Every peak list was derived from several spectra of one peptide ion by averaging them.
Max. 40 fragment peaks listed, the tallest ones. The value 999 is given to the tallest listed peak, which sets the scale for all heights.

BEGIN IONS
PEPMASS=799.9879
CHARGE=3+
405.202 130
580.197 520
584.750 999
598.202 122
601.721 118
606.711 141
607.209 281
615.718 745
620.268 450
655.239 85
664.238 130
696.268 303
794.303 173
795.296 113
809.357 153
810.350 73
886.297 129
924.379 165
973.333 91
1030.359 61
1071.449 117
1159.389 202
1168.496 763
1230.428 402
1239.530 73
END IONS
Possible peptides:
* GSHC[+57.0215]NAGSDSGEAPFDIC[+57.0215]MSGNK | 0.90
Mods: carbamidomethylation on C4 and carbamidomethylation on C18; Molecular formula: C94H144N30O38S3; Share of listed intensity explained: 96%; Bonds covered: 10 of 22
Fragment matches: [(405.202, "y4"), (696.268, "y6"), (809.357, "y7"), (924.379, "y8"), (1071.449, "y9"), (1168.496, "y10"), (584.750, "y10^2+"), (1239.530, "y11"), (620.268, "y11^2+"), (886.297, "b9"), (973.333, "b10"), (1030.359, "b11"), (1159.389, "b12"), (580.197, "b12^2+"), (1230.428, "b13"), (615.718, "b13^2+"), (664.238, "b14^2+"), (795.296, "b16^2+"), (606.711, "b13-H2O^2+"), (607.209, "b13-NH3^2+"), (655.239, "b14-H2O^2+"), (794.303, "precursor-NH3^3+"), (810.350, "y7 M+1")]

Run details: Sample: Zea mays. Ion dissociation was performed by CID.